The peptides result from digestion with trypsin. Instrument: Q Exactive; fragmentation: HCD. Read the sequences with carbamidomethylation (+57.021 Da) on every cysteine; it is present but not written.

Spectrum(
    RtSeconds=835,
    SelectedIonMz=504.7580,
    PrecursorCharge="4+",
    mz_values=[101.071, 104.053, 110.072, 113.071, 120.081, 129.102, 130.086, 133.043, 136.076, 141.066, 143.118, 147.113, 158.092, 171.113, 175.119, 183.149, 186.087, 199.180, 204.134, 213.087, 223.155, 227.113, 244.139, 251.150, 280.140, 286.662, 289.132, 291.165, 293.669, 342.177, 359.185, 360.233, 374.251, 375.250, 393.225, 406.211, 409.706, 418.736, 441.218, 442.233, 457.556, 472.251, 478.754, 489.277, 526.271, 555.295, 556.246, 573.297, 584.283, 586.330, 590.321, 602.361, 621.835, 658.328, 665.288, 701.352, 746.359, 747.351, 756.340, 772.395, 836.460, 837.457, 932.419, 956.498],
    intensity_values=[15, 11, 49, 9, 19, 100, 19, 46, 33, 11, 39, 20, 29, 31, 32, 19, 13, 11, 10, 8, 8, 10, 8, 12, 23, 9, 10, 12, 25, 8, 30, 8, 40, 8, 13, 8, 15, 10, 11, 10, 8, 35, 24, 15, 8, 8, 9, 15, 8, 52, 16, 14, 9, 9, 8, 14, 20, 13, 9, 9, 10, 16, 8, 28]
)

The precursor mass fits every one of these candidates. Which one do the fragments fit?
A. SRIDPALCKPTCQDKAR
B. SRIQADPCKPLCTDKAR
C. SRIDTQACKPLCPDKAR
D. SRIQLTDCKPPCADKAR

C
The b and y ion matches total 5 for A, 5 for B, 15 for C and 4 for D.

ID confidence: 99%
Peak annotations: 586.330 y5, 133.043 imm. C(cam), 374.251 y3, 472.251 b4, 175.119 y1, 158.092 y1-NH3, 956.498 y8, 293.669 y5^2, 478.754 y8^2, 746.359 y6, 489.277 y4, 573.297 b5, 101.071 imm. Q, 701.352 b6, 227.113 b2-NH3, 658.328 y11^2, 772.395 b7, 342.177 b6-H2O^2, 244.139 b2, 555.295 b5-H2O, 932.419 b8